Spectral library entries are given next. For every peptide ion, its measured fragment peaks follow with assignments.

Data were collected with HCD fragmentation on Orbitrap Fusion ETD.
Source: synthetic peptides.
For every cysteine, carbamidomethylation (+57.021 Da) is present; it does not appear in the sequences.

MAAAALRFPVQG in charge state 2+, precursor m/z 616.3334
101.071 12 Imm-Q
104.053 23 Imm-M
110.071 7
115.087 6 AA-CO internal
120.081 17 Imm-F
129.103 9
130.068 13
136.076 11
143.082 7 AA internal
147.113 10
169.097 5
175.090 55 a2
178.216 5
186.087 39 y2-H2O
187.071 37 y2-NH3
201.123 9
203.085 67 b2
204.098 36 y2
214.118 11 AAA internal
256.093 10
274.125 61 b3
285.156 11 y3-H2O
300.140 5
317.165 11 a4
325.188 8 PVQ internal
340.201 5
345.158 18 b4
359.194 6
387.191 6
388.199 7 a5
400.217 15 y4
416.196 10 b5
416.728 6 b8++
547.287 14 y5
643.351 5
649.842 6
650.337 11
685.381 33 b7
703.390 33 y6
730.378 12
731.378 23
741.442 6
743.391 5
786.914 7
804.457 11 a8
812.476 12
816.473 64 y7
826.493 21
832.453 30 b8
843.467 6
844.464 19
870.475 6 y8-NH3
883.514 7
887.510 83 y8
897.533 9
954.558 11
957.540 5
958.547 66 y9
1000.575 32 a10
1012.565 8 y10-NH3
1028.572 72 b10
1029.584 100 y10
1072.590 6
1100.624 26 y11
Confidence: 99%

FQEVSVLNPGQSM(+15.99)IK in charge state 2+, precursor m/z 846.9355
120.081 47 Imm-F
129.102 6 y1-H2O
136.076 6
147.112 4 y1
165.102 26
175.119 3
178.222 9
201.124 3
228.134 2 LN internal
242.080 2
258.109 15 QE internal
259.108 18 b2-NH3
260.194 3 y2
268.164 3
276.134 67 b2
282.180 2
283.139 3 PGQ internal
298.138 3
339.171 3 QEV-H2O internal
340.151 3
341.218 2
351.203 3
357.177 8 QEV internal
388.150 9 b3-NH3
397.208 4
405.176 64 b3
430.266 2 y4-CH4SO
459.222 2
476.249 9 y4-H2O
494.264 14 y4
504.244 14 b4
508.237 3
517.205 3 PGQSM(+15.99) internal
556.238 3
573.264 15 b5-H2O
591.274 7 b5
615.350 2 y6-CH4SO
630.295 8 PGQSM(+15.99)I internal
648.302 2
672.336 3 b6-H2O
679.340 2 y6
686.349 3
690.343 2 b6
712.397 46 y7-CH4SO
758.398 6
759.376 2 y7-NH3
776.398 100 y7
782.406 2
826.436 20 y8-CH4SO
828.423 2
872.422 4 y8-H2O
890.439 40 y8
939.530 14 y9-CH4SO
1003.523 42 y9
1038.596 8 y10-CH4SO
1102.599 13 y10
1103.583 2
1125.626 26 y11-CH4SO
1189.621 40 y11
1212.606 2
1224.687 9 y12-CH4SO
1288.698 13 y12
1353.734 12 y13-CH4SO
1417.749 15
Confidence: 99%